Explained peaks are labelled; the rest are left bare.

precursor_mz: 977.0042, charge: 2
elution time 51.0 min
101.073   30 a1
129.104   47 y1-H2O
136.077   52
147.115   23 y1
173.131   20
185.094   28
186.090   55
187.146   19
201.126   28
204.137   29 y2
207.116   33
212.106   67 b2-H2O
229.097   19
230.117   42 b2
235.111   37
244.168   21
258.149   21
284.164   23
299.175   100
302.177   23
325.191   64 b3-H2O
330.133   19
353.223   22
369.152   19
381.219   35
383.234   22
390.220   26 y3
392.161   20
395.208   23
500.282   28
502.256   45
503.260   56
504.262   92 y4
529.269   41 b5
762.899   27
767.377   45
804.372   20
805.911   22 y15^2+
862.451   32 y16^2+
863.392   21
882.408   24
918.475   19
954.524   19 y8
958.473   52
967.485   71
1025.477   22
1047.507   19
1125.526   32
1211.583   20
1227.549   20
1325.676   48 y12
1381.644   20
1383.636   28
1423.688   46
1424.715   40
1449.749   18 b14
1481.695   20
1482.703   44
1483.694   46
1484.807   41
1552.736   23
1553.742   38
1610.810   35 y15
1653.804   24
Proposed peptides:
1. (cam)-ATIGEVGNAEHSLINWGK (0.70)
2. another sequence or form (0.30)
Neutral mass: 1951.994 Da

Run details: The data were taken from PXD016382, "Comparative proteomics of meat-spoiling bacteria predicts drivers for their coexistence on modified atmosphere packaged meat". Recorded for this sample: material: bacterial cells; medium: meat simulation medium; time: exponential growth phase. Peptides were generated by digestion with trypsin. Which instrument and fragmentation? Q Exactive HF-X and HCD.